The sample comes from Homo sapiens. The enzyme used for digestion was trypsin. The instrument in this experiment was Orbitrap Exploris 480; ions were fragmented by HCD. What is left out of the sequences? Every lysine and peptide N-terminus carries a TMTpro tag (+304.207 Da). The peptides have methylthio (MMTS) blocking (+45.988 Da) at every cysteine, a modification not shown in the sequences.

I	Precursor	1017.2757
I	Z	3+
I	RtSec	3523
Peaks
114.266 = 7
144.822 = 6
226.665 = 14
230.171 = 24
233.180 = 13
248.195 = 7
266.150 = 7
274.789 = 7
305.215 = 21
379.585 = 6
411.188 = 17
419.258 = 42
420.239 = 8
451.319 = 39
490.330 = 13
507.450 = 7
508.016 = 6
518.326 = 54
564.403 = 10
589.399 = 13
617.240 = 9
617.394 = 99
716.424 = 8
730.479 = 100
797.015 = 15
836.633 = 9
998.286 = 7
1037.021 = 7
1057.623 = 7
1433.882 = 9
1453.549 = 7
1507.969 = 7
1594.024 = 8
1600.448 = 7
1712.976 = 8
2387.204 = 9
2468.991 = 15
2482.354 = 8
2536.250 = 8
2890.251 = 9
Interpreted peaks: 305.215: cleaved tag, 419.258: b1, 451.319: y1, 490.330: a2, 518.326: b2, 564.403: y2, 589.399: a3, 617.394: b3, 716.424: internal PAKD, 730.479: b4, 797.015: y9^2, 1057.623: b7
Sequences that fit:
* NVVLPTETEVAPAKDVTLLK: probable
Modifications: only the fixed ones; Calculated monoisotopic mass: 3048.8256 Da; Share of listed intensity explained: 63%; Cleavages seen: 8 of 19; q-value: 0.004; Taxon: Homo sapiens; Residues whose order the peaks leave open: P5-E7, T8-A11, P12-L18